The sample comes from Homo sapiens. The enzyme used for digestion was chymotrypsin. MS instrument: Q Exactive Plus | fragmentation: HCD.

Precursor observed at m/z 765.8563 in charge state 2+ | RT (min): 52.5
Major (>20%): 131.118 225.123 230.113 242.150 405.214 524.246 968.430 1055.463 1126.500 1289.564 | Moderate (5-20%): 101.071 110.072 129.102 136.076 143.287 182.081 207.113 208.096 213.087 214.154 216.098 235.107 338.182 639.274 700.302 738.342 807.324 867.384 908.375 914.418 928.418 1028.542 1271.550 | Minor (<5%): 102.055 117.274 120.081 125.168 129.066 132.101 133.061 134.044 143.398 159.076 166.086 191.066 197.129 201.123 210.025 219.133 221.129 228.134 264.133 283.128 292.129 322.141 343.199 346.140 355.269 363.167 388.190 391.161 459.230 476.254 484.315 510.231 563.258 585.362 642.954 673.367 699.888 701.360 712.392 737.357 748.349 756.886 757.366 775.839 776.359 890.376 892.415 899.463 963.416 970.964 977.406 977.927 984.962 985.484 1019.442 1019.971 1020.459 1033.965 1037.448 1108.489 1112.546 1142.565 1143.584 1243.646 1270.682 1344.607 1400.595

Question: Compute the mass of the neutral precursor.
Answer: The value is 1529.698 Da, the product of (m/z − 1.00728) and 2.

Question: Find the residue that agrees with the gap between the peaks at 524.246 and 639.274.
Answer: The interval measures 115.028 and matches aspartate (D), residue mass 115.027.

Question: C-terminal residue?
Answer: Tyrosine, written Y.

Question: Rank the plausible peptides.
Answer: LQYASTEVDGERY
Certainty: almost certain, 99%

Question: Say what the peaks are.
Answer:
mz,ion
242.150,b2
1289.564,y11
1055.463,y9
1126.500,y10
524.246,y4
225.123,b2-NH3
968.430,y8
405.214,b3
738.342,y6
867.384,y7
639.274,y5
136.076,imm(Y)
700.302,y12-H2O^2
338.182,y2
207.113,internal YA-CO
182.081,y1
214.154,a2
235.107,internal YA
1271.550,y11-H2O
101.071,imm(Q)
1400.595,y12-NH3
292.129,internal QY
476.254,b4
363.167,internal QYA
1108.489,y10-H2O
264.133,internal QY-CO
1037.448,y9-H2O
102.055,imm(E)
322.141,internal YAS
159.076,internal AS
388.190,b3-NH3